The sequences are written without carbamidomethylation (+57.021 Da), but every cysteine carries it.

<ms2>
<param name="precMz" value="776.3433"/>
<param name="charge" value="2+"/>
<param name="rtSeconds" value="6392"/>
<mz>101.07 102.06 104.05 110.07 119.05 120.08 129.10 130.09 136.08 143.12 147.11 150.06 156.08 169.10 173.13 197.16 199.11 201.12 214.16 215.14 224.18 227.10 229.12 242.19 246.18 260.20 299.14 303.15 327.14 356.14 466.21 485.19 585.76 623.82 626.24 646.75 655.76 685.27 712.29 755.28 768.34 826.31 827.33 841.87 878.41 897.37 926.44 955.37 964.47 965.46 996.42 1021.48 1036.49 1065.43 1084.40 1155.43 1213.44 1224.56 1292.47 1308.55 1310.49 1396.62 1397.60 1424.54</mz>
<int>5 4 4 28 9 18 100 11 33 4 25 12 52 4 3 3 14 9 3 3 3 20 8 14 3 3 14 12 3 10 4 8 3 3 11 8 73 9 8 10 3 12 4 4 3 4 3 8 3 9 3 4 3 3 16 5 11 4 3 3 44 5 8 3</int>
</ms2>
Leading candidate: KLPEEEAECYFH 99%
PTMs: only the fixed ones
Molecular formula: C69H98N16O23S
Theoretical neutral mass: 1550.6711 Da
Precursor mass error: +0.6 ppm
Cleavages seen: 11 of 11
Taxon: Homo sapiens
Precursor neutral mass: 1550.672 Da
Assignments:
E immonium	102.06
H immonium	110.07
F immonium	120.08
Y immonium	136.08
y1	156.08
int. PE-CO	199.11
b2-H2O	224.18
int. PE	227.10
b2	242.19
y2	303.15
int. PEE	356.14
y3	466.21
int. PEEE	485.19
y4	626.24
y10-H2O^2+	646.75
y10^2+	655.76
int. PEEEAE	685.27
y11^2+	712.29
y5	755.28
y6	826.31
b8	926.44
y7	955.37
y8	1084.40
y9	1213.44
y10-H2O	1292.47
y10	1310.49
b11	1396.62

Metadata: Taxon: Homo sapiens. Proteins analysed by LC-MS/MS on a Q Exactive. The fragmentation method was HCD.